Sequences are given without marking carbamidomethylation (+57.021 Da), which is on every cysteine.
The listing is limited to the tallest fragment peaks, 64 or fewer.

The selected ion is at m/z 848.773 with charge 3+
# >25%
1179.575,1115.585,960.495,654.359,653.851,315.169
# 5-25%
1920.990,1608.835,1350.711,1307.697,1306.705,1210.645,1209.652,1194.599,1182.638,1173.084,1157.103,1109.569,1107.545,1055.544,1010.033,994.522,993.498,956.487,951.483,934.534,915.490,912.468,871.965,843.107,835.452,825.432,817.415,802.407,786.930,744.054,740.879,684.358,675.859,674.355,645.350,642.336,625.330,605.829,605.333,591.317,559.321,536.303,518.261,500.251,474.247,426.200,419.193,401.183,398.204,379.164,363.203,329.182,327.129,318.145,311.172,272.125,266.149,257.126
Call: AKDPNVPTIEELQGHLQDIVDGR [confident]
Mods: none; Chemical formula: C109H178N32O38; Matched intensity: 53%; Bond coverage: 12 of 22; Source protein: Uncharacterized protein (MXAN_4553, Q1D3Q2); Protein positions: 88-110; Organism: Myxococcus xanthus; Observed mass: 2543.297 Da
Fragment matches: 272.125 (int(VDG)) | 311.172 (int(PNV)) | 315.169 (b3+) | 327.129 (int(DPN)) | 426.200 (int(DPNV)) | 518.261 (y9-NH3++) | 559.321 (y5+) | 625.330 (b6+) | 645.350 (b12-H2O++) | 674.355 (y6+) | 675.859 (y12++) | 744.054 (y20+++) | 802.407 (y7+) | 843.107 (parent-NH3+++) | 871.965 (b16++) | 915.490 (y8+) | 951.483 (y17-H2O++) | 960.495 (y17++) | 993.498 (b18++) | 1010.033 (y18++) | 1109.569 (y10+) | 1115.585 (y20++) | 1157.103 (b21++) | 1173.084 (y21++) | 1194.599 (b11+) | 1307.697 (b12+) | 1350.711 (y12+)

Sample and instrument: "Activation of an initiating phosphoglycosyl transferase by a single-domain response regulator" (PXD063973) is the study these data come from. Organism: Myxococcus xanthus DK 1622. Sample details: strain: DK1622 background; material: cells. Proteolytic enzyme: trypsin. The instrument in this experiment was Orbitrap Exploris 480; ions were fragmented by HCD.